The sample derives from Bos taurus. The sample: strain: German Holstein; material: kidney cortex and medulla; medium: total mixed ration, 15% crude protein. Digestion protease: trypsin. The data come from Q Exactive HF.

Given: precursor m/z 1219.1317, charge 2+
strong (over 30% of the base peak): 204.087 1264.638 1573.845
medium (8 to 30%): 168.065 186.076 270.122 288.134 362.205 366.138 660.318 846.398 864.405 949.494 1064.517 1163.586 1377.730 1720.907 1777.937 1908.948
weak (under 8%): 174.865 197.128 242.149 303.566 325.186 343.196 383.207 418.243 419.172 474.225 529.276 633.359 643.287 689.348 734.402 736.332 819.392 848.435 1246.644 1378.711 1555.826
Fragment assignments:
197.128	internal-PV
242.149	internal-LQ
270.122	b(2)-H2O+
288.134	b(2)+
325.186	internal-TLQ-H2O
343.196	internal-TLQ
362.205	y(3)+
383.207	b(3)-H2O+
529.276	b(4)+
633.359	y(6)+
643.287	b(5)-NH3+
660.318	b(5)+
734.402	y(7)+
846.398	b(7)-H2O+
848.435	y(8)+
864.405	b(7)+
949.494	y(9)+
1064.517	y(10)+
1163.586	y(11)+
1246.644	y(12)-H2O+
1264.638	y(12)+
1377.730	y(13)+
1555.826	y(15)-H2O+
1573.845	y(15)+
1720.907	y(16)+
1777.937	y(17)+
1908.948	y(18)+
Assignment: WTLQMGFPVITVDTNTGTISQK
P(correct): 90%
Not ruled out: n/a
Formula: C109H173N27O34S; Calculated monoisotopic mass: 2436.2359 Da; Intensity explained: 70%; Bond coverage: 14 of 21; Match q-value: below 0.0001; Protein: Aminopeptidase N (ANPEP, P79098); Residues: 541-562; Order not shown by the fragments: W1-T2, L3-Q4, P8-V9, G17-I19, S20-K22